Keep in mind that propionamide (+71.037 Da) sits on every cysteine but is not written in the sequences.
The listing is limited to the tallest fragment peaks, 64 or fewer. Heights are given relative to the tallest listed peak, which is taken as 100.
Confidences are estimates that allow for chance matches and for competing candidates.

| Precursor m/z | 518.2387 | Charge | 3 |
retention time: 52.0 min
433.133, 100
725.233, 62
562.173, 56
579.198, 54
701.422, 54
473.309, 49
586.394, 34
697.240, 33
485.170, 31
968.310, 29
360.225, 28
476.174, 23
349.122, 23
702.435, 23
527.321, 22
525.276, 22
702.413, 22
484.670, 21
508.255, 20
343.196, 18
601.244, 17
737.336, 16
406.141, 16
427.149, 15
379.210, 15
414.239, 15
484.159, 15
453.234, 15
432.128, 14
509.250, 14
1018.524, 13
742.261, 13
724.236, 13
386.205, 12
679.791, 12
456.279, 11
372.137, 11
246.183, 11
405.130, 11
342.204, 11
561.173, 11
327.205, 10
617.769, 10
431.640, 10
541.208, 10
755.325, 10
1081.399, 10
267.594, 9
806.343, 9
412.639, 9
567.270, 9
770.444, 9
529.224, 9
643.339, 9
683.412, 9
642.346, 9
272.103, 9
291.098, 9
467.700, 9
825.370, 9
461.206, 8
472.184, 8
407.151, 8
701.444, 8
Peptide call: HLQEYQDLLNVK with an iron(III) ion in place of three protons (+52.911 Da); the site is not settled
P(correct): 0.90
Fragment ions: 246.183 = y2+, 327.205 = LNV internal, 342.204 = DLL internal, 343.196 = y3-NH3+, 360.225 = y3+, 379.210 = b3+, 456.279 = y4-NH3+, 473.309 = y4+, 484.159 = b7++, 586.394 = y5+, 683.412 = y6-H2O+, 701.422 = y6+, 724.236 = b5+

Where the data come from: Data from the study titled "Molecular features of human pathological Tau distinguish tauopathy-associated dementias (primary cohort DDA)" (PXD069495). The sample was obtained from Homo sapiens. Sample details: material: cerebral cortex; clinical group: chronic traumatic encephalopathy; extract: sarkosyl-insoluble fraction. The digestion used trypsin. The data come from timsTOF Pro.